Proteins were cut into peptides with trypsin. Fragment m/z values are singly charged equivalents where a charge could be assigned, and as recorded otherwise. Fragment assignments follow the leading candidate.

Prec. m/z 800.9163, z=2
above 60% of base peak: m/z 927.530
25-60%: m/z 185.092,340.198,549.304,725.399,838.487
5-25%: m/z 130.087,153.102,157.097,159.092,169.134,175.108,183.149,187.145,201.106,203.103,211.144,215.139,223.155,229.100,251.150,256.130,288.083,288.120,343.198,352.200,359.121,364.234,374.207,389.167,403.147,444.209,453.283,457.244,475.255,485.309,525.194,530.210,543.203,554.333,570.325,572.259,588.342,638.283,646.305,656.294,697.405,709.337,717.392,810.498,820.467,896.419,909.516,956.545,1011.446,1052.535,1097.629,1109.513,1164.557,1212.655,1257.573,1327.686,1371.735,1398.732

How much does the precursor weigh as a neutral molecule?
The calculation (m/z − 1.00728) × 2 returns 1599.818 Da.

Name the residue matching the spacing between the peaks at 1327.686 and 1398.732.
That is a gap of 71.046, so it matches alanine (A) (residue mass 71.037).

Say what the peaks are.
a2 at 175.108; b2-18 at 185.092; b2 at 203.103; b3-18 at 256.130; internal DDG at 288.083; internal TAD at 288.120; y3 at 340.198; internal TIH at 352.200; internal ADDG at 359.121; internal IHL at 364.234; internal PLY at 374.207; b4 at 389.167; internal TADD at 403.147; y4 at 453.283; internal PLYT at 475.255; b6-18 at 543.203; y5 at 554.333; internal PLYTI at 588.342; b7-18 at 656.294; y6 at 717.392; internal PLYTIH at 725.399; y8-18 at 909.516; y8 at 927.530; y10 at 1097.629; y11 at 1212.655; y12 at 1327.686; y13 at 1398.732

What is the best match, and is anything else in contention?
TTADDGLPLYTIHLA 0.99

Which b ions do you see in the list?
b2 and b4.